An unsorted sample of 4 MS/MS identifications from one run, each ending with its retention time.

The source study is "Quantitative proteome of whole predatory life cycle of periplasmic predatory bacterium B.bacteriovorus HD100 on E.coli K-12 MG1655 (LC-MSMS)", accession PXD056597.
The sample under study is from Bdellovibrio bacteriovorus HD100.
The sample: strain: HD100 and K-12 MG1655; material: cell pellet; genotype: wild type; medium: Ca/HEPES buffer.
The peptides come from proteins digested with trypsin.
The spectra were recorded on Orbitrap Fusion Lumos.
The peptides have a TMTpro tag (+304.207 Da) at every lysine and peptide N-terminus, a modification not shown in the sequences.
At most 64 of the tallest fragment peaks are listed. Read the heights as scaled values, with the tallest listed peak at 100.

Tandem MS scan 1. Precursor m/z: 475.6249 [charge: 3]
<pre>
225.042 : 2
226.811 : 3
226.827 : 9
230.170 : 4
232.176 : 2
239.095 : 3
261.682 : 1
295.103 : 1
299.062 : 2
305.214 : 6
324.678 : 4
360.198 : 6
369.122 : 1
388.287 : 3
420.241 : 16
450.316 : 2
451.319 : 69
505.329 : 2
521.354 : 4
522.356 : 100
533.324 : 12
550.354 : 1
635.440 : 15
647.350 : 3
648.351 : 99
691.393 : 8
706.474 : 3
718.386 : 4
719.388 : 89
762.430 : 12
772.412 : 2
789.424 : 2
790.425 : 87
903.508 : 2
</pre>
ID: DLDAALAK
Confidence: secure, 99%
Ion assignments: {"y2++": 261.682, "whole tag": 305.214, "b1": 420.241, "y1": 451.319, "a2": 505.329, "y2": 522.356, "b2": 533.324, "y3": 635.440, "b3": 648.351, "a4": 691.393, "y4": 706.474, "b4": 719.388, "a5": 762.430, "b5-H2O": 772.412, "b5": 790.425, "b6": 903.508}
Recorded at 63.8 min

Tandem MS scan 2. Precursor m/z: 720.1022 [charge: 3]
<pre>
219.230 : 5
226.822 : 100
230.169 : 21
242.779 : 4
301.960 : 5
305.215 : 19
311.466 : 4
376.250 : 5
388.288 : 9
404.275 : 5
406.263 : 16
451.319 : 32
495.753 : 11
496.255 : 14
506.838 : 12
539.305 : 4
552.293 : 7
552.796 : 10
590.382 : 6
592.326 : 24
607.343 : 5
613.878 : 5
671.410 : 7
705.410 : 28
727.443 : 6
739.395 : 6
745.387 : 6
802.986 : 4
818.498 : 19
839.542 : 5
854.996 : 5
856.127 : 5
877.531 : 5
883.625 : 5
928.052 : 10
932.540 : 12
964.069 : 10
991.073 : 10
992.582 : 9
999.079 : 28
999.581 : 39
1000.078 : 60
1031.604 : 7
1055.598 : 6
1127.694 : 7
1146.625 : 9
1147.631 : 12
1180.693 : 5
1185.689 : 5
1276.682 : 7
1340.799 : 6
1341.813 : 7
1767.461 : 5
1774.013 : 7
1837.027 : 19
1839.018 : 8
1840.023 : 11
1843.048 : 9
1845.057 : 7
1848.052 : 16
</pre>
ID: TGEIINVDEKK
Confidence: secure, 99%
Ion assignments: {"whole tag": 305.215, "b1": 406.263, "y1": 451.319, "y3++": 506.838, "b3": 592.326, "y5++": 613.878, "b4": 705.410, "y7++": 727.443, "b5": 818.498, "y2": 883.625, "b6": 932.540, "b7": 1031.604, "y4": 1127.694, "b8": 1146.625, "b8 M+1": 1147.631, "y6": 1340.799, "y6 M+1": 1341.813}
Recorded at 59.3 min

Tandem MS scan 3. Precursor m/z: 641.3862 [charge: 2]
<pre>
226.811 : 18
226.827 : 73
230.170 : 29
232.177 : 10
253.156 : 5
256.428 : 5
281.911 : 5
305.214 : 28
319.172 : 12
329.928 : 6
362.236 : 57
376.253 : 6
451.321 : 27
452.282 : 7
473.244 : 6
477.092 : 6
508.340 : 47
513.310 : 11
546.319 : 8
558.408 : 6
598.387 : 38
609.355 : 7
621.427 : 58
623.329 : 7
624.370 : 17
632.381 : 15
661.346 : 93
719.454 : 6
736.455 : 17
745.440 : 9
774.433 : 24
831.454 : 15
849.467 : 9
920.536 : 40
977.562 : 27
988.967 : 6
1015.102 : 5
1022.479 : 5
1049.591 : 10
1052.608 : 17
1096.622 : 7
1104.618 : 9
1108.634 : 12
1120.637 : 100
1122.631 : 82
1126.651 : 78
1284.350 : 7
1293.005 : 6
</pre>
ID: GPSDLGK
Confidence: secure, 98%
Ion assignments: {"whole tag": 305.214, "b1": 362.236, "y1": 451.321, "y2": 508.340, "b3": 546.319, "y3": 621.427, "precursor-H2O++": 632.381, "b4": 661.346, "y4": 736.455, "b5": 774.433, "b6": 831.454, "y6": 920.536}
Recorded at 46.4 min

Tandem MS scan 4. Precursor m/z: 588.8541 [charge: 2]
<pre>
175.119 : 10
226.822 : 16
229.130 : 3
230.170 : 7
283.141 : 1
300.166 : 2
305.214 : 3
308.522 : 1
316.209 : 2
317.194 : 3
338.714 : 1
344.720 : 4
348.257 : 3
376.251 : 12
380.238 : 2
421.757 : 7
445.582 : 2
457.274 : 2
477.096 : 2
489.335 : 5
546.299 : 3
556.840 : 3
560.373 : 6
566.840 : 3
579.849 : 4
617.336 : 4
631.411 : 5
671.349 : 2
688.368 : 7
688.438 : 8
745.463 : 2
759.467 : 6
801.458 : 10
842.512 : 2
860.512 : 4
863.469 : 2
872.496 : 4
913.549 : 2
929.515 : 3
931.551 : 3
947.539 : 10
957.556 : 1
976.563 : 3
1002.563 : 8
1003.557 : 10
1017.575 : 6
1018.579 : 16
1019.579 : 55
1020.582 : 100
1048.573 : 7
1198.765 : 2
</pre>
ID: AIAAGATAAR
Confidence: secure, 99%
Ion assignments: {"y1": 175.119, "y2-NH3": 229.130, "y3-NH3": 300.166, "whole tag": 305.214, "y3": 317.194, "a1": 348.257, "b1": 376.251, "b2": 489.335, "y6": 546.299, "b3": 560.373, "precursor-H2O++": 579.849, "y7": 617.336, "b4": 631.411, "y8-NH3": 671.349, "y8": 688.368, "b5": 688.438, "b6": 759.467, "y9": 801.458, "b7-H2O": 842.512, "b7": 860.512, "b8-H2O": 913.549, "b8": 931.551}
Recorded at 39.0 min